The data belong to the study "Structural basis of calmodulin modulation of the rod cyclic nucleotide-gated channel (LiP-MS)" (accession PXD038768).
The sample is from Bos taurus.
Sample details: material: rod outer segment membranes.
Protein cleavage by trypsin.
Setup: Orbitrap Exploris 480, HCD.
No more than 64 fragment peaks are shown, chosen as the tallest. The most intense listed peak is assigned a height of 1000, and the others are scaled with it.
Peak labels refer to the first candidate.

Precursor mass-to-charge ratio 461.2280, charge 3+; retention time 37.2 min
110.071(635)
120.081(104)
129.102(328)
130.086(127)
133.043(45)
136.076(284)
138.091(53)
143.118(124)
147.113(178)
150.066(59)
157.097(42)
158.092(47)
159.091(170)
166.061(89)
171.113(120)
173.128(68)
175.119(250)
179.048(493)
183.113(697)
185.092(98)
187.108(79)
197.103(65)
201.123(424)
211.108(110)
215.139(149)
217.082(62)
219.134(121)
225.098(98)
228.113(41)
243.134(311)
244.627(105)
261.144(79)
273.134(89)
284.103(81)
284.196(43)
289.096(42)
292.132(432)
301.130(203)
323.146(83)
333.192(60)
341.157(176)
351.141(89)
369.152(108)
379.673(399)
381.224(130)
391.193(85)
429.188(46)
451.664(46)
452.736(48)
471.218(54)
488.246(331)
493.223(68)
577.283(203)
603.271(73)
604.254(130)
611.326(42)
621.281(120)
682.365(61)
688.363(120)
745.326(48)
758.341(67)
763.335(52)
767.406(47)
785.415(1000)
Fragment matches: {"y1 +R": 175.119, "y3 +SE": 391.193, "y4 +P": 488.246, "y4^2": 244.627, "y6 +SL": 688.363, "y7 +P": 785.415, "y11^2": 577.283, "y1-NH3": 158.092, "y4-NH3": 471.218, "y7-H2O": 767.406, "y8-H2O^2": 452.736, "b2-H2O": 211.108, "b8-H2O": 763.335, "a2": 201.123, "GSSH internal": 369.152, "imm H": 110.071}
Proposed peptide: EVGSSHPSLPSER - firm
Monoisotopic mass: 1380.6634 Da
Error: -0.9 ppm
Intensity explained: 35%
From protein: Neurofascin (NFASC, A0A3Q1MFX0)
Species: Bos taurus
Precursor neutral mass: 1380.662 Da
Specificity: one end was not made by the enzyme
Stretches of unproven order: E1-V2, G3-H6, S8-L9, S11-E12